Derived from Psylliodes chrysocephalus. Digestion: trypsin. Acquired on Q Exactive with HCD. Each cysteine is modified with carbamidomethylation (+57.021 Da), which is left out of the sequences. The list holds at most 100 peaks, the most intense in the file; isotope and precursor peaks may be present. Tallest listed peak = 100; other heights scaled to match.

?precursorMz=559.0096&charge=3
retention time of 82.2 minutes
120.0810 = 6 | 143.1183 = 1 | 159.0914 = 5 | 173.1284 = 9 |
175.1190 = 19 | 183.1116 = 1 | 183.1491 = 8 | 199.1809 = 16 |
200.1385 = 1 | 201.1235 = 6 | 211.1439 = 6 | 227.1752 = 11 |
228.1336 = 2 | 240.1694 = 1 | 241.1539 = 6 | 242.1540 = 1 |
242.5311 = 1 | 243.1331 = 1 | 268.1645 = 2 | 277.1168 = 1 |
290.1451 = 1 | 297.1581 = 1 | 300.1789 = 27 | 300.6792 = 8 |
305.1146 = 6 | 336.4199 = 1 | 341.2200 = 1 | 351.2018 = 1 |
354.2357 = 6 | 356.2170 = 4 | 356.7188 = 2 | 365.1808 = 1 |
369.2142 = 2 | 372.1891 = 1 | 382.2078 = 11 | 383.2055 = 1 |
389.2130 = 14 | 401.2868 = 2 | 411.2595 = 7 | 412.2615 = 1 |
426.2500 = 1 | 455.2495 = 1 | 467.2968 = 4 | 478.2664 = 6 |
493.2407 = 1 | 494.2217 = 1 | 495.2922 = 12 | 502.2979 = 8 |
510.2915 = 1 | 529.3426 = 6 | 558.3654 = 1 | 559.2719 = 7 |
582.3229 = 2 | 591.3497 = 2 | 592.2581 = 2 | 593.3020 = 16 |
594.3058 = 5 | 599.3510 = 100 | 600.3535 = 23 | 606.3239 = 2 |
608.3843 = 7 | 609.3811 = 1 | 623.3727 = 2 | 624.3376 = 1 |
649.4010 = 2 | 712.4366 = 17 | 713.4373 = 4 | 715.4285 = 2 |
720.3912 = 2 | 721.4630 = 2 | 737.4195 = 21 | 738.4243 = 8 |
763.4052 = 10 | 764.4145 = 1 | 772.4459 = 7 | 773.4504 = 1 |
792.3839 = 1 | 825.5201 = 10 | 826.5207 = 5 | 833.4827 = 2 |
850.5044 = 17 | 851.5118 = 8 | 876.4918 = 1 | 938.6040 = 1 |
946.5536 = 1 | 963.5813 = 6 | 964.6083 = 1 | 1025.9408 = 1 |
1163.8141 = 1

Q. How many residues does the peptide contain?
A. Length: 15 residues.

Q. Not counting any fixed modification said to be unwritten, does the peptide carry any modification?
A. The answer is no.

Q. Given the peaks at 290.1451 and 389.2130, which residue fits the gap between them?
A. It works out to 99.0679, which fits valine (V) (residue mass 99.0684).

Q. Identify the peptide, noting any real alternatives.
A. ILEPGLNILIPIVDR (firm)

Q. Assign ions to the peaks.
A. 175.1190 is y1, 290.1451 is y2, 389.2130 is y3, 502.2979 is y4, 599.3510 is y5, 300.1789 is y5(2+), 712.4366 is y6, 825.5201 is y7, 938.6040 is y8, 227.1752 is b2, 356.2170 is b3, 510.2915 is b5, 623.3727 is b6, 737.4195 is b7, 850.5044 is b8, 963.5813 is b9, 372.1891 is y3-17, 582.3229 is y5-17, 720.3912 is b7-17, 833.4827 is b8-17, 946.5536 is b9-17, 199.1809 is a2, 183.1491 is internal IP-28, 200.1385 is internal LN-28, 211.1439 is internal IP, 228.1336 is internal LN, 243.1331 is internal LE, 268.1645 is internal PGL, 341.2200 is internal LNI, 382.2078 is internal PGLN, 495.2922 is internal PGLNI, 300.6792 is y5(2+) M+1, 600.3535 is y5 M+1, 713.4373 is y6 M+1, 738.4243 is b7 M+1, 826.5207 is y7 M+1, 851.5118 is b8 M+1
Another precursor seems to contribute: TVFESLDIGWQLLR (3+, m/z 559.64): 201.1235 is b2, 401.2868 is y3, 529.3426 is y4, 715.4285 is y5, 772.4459 is y6